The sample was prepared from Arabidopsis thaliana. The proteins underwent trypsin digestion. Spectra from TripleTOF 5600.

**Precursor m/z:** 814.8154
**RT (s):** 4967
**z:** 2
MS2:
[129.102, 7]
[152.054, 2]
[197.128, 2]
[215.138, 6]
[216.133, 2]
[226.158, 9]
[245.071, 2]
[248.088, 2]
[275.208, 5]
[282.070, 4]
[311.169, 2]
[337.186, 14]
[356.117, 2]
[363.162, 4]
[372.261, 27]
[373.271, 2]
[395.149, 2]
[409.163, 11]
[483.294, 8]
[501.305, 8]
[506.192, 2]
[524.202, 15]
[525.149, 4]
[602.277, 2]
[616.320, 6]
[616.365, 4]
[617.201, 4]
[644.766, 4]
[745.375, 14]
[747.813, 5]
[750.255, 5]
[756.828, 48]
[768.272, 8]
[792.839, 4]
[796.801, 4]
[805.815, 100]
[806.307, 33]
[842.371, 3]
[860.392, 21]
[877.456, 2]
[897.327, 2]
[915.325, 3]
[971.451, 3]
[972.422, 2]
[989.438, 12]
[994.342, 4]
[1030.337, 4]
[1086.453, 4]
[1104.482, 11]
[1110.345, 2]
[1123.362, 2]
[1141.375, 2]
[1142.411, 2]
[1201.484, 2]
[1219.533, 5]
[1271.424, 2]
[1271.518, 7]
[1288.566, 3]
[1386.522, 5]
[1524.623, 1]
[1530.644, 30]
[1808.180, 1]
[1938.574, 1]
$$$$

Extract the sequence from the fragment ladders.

Precursor (2+) at m/z 814.8154: neutral mass 1627.616 Da.

From a start of water plus a proton (19.018), the y ions read from the C-terminal end:
y2 275.208: +256.190 = tentatively K + K
y3 372.261: +97.053 = P
y4 501.305: +129.044 = E
y5 616.320: +115.015 = D
y6 745.375: +129.055 = E
y7 860.392: +115.017 = D
y8 989.438: +129.046 = E
y9 1104.482: +115.044 = D
Going from the last y ion to the whole peptide (MH+): 524.14 = residues left unassigned

The steps fix [524.14 Da]DEDEDEP[256.190 Da], where a mass stands for residues that they leave open.

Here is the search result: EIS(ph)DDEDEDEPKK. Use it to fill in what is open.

Gap 524.14 -> EIS(ph)D (524.152)
Gap 256.190 -> KK (256.190)
Calculated mass 1627.614 Da; observed 1627.616 Da.

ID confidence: 99%
Assignments:
- y1-H2O, 129.102
- a2, 215.138
- y2, 275.208
- y3, 372.261
- y4-H2O, 483.294
- y4, 501.305
- b4, 525.149
- y5, 616.320
- y11-H3PO4^2+, 644.766
- y6, 745.375
- parent-H2O^2+, 805.815
- parent-NH3^2+, 806.307
- y7, 860.392
- b8-H3PO4, 915.325
- y8-H2O, 971.451
- y8-NH3, 972.422
- y8, 989.438
- b9-H3PO4, 1030.337
- y9-H2O, 1086.453
- y9, 1104.482
- y10-H2O, 1201.484